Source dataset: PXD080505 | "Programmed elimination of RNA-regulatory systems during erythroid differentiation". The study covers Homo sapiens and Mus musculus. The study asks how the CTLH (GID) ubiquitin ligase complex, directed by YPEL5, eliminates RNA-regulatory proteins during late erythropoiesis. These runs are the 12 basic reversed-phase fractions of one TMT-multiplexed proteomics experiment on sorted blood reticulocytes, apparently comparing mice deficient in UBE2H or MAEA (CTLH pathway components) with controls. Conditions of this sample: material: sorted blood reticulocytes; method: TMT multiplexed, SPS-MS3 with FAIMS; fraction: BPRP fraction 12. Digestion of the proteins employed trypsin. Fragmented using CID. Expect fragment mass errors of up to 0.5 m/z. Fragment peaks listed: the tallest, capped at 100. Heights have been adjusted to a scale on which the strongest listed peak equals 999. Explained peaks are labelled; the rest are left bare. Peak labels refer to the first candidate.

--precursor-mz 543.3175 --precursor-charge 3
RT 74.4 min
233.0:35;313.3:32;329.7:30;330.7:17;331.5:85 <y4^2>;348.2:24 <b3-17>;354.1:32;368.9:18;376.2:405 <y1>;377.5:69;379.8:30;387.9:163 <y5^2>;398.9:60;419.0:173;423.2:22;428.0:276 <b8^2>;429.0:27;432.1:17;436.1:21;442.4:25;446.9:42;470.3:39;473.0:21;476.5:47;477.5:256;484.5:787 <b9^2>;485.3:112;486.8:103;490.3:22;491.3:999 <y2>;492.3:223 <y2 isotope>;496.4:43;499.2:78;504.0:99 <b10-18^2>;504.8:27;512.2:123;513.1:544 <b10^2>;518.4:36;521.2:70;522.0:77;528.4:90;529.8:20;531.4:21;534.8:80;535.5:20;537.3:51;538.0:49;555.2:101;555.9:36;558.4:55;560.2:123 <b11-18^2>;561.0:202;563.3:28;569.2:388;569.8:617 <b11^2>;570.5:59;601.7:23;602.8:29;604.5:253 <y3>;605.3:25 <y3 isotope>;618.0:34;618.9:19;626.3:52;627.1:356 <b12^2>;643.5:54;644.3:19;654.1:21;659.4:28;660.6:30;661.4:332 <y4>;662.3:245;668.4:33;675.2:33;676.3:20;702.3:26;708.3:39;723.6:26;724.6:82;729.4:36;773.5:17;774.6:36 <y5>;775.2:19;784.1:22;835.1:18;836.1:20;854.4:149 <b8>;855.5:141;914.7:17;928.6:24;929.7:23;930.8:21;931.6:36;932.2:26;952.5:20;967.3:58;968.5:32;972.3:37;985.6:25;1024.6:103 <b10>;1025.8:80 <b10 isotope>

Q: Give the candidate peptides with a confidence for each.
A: HNIGIATFIGLDK[+229.1629] (near certain)

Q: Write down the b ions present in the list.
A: b8, b9, b10, b11 and b12.

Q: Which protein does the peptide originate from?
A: Structural maintenance of chromosomes protein 4 (Smc4, Q8CG47, Mus musculus), residues 659 to 671.

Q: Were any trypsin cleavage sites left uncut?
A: None present.

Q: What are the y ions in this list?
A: y1, y2, y3, y4 and y5.